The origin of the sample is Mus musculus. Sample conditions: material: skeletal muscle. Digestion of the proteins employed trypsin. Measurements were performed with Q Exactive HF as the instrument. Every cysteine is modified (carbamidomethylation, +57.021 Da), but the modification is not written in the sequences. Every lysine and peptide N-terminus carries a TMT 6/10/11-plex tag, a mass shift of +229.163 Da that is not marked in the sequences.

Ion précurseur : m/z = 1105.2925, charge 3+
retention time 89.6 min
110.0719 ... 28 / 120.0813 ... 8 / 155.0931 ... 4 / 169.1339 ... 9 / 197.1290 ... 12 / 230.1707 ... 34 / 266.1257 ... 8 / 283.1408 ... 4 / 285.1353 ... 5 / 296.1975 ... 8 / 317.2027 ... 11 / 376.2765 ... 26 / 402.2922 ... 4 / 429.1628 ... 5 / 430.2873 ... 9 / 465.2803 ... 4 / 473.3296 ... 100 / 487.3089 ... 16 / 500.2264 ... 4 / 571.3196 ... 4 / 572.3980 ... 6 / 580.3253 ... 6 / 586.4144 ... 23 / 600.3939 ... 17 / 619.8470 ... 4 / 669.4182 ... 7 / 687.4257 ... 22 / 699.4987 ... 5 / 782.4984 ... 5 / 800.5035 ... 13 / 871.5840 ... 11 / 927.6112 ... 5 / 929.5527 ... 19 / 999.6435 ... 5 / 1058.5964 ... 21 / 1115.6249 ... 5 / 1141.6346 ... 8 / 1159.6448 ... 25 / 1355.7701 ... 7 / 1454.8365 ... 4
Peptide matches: {"SLGLSLEETPVVFENVSFHQATILPK": 0.99}
Mods: only the fixed ones
Molecular formula: C147[13C]8H247N33[15N]2O44
Bonds covered: 17 of 25
Organism: Mus musculus
Neutral mass: 3312.856 Da
Residues whose order the peaks leave open: P10-V11, F13-H19, A21-T22
Labelled peaks:
mz,ion
376.2765,y1
473.3296,y2
586.4144,y3
699.4987,y4
871.5840,y6
999.6435,y7
317.2027,b1
430.2873,b2
487.3089,b3
600.3939,b4
687.4257,b5
800.5035,b6
929.5527,b7
1058.5964,b8
1159.6448,b9
1355.7701,b11
1454.8365,b12
669.4182,b5-H2O
782.4984,b6-H2O
1141.6346,b9-H2O
402.2922,a2
572.3980,a4
169.1339,internal-PV-CO
197.1290,internal-PV
266.1257,internal-HQ
285.1353,internal-FH
296.1975,internal-PVV
500.2264,internal-SFHQ
110.0719,Imm-H
120.0813,Imm-F
230.1707,tag ion